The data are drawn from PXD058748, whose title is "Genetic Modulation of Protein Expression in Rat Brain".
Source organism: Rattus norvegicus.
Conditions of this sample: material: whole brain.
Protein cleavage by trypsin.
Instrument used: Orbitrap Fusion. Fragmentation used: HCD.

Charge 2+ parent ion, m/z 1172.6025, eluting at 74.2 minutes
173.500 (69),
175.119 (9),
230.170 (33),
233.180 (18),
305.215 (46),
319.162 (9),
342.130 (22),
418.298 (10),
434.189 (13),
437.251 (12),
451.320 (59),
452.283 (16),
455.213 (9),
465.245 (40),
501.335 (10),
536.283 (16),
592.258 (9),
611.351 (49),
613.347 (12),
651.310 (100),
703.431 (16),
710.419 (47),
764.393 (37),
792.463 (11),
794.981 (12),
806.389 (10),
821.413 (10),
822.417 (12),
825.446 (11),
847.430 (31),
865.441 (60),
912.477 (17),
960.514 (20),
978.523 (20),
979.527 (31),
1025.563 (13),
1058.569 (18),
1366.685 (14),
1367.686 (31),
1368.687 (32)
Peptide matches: {"(tmtpro)-C(cam)ADLTLPEDISDVC(cam)K(tmtpro)": 0.99}
Chemical formula: C87[13C]14H168N20[15N]4O34S2
Theoretical neutral mass: 2343.1947 Da
Precursor error: -1.8 ppm
Explained intensity: 61%
Backbone bonds with an ion: 12 of 14
Measured neutral mass: 2343.190 Da
Explained peaks:
mz,ion
305.215,intact tag
342.130,int. PED
437.251,a1
451.320,y1
455.213,int. LPED
465.245,b1
536.283,b2
611.351,y2
651.310,b3
710.419,y3
764.393,b4
825.446,y4
847.430,b5-H2O
865.441,b5
912.477,y5
960.514,b6-H2O
978.523,b6
1025.563,y6
1366.685,y9